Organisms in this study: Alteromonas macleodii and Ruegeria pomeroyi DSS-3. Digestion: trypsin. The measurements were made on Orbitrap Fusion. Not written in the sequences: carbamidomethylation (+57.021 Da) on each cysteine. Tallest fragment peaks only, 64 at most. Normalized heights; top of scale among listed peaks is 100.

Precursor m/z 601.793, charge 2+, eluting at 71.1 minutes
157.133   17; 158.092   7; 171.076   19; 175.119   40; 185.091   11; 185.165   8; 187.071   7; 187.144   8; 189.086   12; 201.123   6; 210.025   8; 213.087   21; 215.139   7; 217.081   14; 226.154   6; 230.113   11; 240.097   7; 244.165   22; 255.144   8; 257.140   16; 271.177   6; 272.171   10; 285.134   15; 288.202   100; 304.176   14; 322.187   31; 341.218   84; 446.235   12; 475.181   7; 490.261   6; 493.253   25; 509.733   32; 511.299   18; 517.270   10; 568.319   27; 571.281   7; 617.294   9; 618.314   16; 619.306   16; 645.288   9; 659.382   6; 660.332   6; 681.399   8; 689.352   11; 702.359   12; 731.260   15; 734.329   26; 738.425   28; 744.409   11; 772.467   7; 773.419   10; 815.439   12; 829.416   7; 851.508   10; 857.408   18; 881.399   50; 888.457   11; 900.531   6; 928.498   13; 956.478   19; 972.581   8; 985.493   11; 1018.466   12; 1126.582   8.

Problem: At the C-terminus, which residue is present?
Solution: Arginine [R].

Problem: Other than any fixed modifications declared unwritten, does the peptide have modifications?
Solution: No modifications to list.

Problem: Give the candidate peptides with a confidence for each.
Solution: AIHFDESDLR (prob. 0.99)

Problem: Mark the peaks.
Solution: y1+ at 175.12, y2+ at 288.20, y4+ at 490.26, y5+ at 619.31, y6+ at 734.33, y7+ at 881.40, y8+ at 1018.47, y8++ at 509.73, b3+ at 322.19, y1-NH3+ at 158.09, y2-NH3+ at 271.18, b3-H2O+ at 304.18, a2+ at 157.13

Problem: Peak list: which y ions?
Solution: y1, y2, y4, y5, y6, y7 and y8.

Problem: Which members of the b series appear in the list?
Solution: b3.

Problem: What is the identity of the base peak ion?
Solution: That's y2+ at m/z 288.202, in other words the last 2 residues (LR), charge 1+.

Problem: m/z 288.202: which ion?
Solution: The ion at m/z 288.202 is y2+, corresponding to the last 2 residues (LR), charge 1+.